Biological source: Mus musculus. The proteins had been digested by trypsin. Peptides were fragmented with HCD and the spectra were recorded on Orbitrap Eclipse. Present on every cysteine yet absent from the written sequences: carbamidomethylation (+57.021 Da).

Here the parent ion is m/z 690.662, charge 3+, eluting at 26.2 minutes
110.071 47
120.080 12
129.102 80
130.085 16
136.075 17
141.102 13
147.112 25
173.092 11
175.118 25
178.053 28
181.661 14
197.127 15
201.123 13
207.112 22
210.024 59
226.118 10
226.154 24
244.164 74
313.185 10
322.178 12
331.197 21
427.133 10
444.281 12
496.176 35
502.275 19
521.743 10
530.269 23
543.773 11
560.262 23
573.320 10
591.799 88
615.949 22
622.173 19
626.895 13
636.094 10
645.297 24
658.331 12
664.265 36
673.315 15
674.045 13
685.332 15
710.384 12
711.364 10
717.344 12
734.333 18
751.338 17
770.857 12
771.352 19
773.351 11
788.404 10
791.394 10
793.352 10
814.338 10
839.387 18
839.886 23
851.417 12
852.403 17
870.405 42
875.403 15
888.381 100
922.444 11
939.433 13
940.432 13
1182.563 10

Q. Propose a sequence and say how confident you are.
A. (pyro)-QLPAHDQDPSKCHELSPK
Estimated confidence: secure
Alternatives: none

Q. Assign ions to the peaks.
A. {"H immonium": 110.07, "y(1)-H2O": 129.10, "y(1)-NH3": 130.09, "y(1)": 147.11, "a(2)": 197.13, "int. LS": 201.12, "b(2)-H2O": 207.11, "y(2)-H2O": 226.15, "y(2)": 244.16, "y(3)-H2O": 313.19, "b(3)": 322.18, "y(3)": 331.20, "y(4)": 444.28, "int. HDQD": 496.18, "a(5)": 502.28, "b(5)": 530.27, "y(5)": 573.32, "y(10) 2+": 591.80, "b(6)": 645.30, "int. PAHDQD": 664.27, "y(6)": 710.38, "y(13) 2+": 770.86, "y(13) 2+ M+1": 771.35, "b(7)": 773.35, "y(14) 2+": 839.39, "y(14) 2+ M+1": 839.89, "y(7)-H2O": 852.40, "y(7)": 870.41, "b(8)": 888.38, "b(11)-H2O": 1182.56}

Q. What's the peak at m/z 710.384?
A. The ion y(6) accounts for m/z 710.384: the last 6 residues (HELSPK), charge 1+.